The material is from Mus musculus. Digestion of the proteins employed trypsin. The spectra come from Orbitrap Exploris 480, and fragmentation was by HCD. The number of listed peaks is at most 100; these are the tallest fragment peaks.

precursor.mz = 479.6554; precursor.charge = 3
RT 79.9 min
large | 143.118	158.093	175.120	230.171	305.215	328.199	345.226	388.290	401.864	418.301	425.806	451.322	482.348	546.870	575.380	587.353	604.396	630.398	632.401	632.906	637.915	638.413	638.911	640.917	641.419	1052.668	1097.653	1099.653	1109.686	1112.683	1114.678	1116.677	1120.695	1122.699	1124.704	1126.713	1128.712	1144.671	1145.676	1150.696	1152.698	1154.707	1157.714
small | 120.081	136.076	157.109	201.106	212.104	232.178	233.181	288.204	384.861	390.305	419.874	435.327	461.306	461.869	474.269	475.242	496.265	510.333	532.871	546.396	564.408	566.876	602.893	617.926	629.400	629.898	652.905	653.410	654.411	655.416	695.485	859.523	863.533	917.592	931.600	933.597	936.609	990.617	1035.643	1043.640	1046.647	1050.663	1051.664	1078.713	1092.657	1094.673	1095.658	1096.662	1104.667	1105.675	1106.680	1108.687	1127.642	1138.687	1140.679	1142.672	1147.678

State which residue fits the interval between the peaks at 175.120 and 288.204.
The step is 113.084; leucine or isoleucine (L/I) has residue mass 113.084 and matches it.

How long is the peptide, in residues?
7 residues.

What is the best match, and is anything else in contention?
[+304.2071]-LK[+304.2071]LEGLR
Confidence: very high, 99%
Close rivals: nothing close

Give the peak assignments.
175.120 -> y1; 345.226 -> y3; 575.380 -> b5^2; 425.806 -> b2^2; 546.870 -> b4^2; 158.093 -> y1-17; 305.215 -> cleaved tag; 482.348 -> b3^2; 587.353 -> y5; 418.301 -> b1; 328.199 -> y3-17; 510.333 -> y6^2; 474.269 -> y4; 390.305 -> a1; 288.204 -> y2; 157.109 -> y1-18

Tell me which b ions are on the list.
b1, b2, b3, b4 and b5.